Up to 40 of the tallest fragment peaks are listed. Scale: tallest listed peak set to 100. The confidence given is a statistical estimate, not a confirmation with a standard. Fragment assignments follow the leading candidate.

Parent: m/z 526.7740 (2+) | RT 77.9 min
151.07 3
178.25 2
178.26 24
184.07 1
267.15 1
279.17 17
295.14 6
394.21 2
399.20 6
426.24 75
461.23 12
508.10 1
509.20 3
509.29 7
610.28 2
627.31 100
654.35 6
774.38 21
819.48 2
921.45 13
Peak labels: y2+ +FL at 279.17 | y3+ +F at 426.24 | y5+ +EV at 654.35 | b4+ at 399.20 | b6+ +EV at 627.31 | b7+ +F at 774.38 | b8+ +F at 921.45 | b6-NH3+ at 610.28 | internal FF-CO at 267.15 | internal FF at 295.14 | internal VFF at 394.21
Peptide: AQAQEVFFL (0.99)
Formula: C50H73N11O14 | Theoretical neutral mass: 1051.5338 Da | Error: -0.4 ppm | Explained intensity: 82% | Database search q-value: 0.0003 | Organism: Homo sapiens | Neutral mass: 1051.533 Da | Stretches of unproven order: A1-Q4, E5-V6

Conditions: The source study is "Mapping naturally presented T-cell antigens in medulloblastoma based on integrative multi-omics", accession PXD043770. The biological source of the sample is Homo sapiens. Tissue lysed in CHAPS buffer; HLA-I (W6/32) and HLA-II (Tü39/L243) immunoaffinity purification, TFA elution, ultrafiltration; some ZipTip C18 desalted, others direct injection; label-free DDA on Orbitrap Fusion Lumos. The sample: material: brain tumor tissue; clinical group: medulloblastoma; extract: HLA class I immunoprecipitation (W6/32). Keep in mind that nobody digested this sample with a protease before measuring it. Mass spectrometer Orbitrap Fusion Lumos, fragmentation CID.